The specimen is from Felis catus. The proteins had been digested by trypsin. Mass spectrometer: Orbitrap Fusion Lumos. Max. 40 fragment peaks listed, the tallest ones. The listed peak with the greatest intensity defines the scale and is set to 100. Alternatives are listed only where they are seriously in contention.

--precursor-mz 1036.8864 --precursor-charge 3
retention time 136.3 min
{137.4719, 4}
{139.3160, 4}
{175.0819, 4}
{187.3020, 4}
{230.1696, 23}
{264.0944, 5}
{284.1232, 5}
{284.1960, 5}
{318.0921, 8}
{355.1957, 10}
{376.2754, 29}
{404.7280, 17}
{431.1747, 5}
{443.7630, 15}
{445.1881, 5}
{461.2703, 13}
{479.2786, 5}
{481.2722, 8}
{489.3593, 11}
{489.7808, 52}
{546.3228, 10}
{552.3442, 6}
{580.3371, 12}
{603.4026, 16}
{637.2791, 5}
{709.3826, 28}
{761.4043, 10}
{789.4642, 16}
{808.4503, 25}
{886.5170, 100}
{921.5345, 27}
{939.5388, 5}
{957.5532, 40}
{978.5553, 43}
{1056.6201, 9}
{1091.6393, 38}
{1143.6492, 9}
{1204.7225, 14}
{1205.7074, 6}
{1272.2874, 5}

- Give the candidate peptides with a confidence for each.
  {"[TMT6plex]-HNVEVLGILSDDVETDSVAPGENLK[TMT6plex]": "secure, 99%"}

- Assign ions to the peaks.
  376.2754 = y1 | 489.3593 = y2 | 603.4026 = y3 | 789.4642 = y5 | 886.5170 = y6 | 443.7630 = y6^2 | 957.5532 = y7 | 479.2786 = y7^2 | 1056.6201 = y8 | 1143.6492 = y9 | 481.2722 = b2 | 580.3371 = b3 | 709.3826 = b4 | 355.1957 = b4^2 | 808.4503 = b5 | 404.7280 = b5^2 | 921.5345 = b6 | 461.2703 = b6^2 | 978.5553 = b7 | 489.7808 = b7^2 | 1091.6393 = b8 | 546.3228 = b8^2 | 1204.7225 = b9 | 761.4043 = b12^2 | 939.5388 = y7-18 | 552.3442 = a3 | 284.1232 = internal-PGE | 284.1960 = internal-LGI | 318.0921 = internal-SDD | 431.1747 = internal-LSDD | 230.1696 = cleaved tag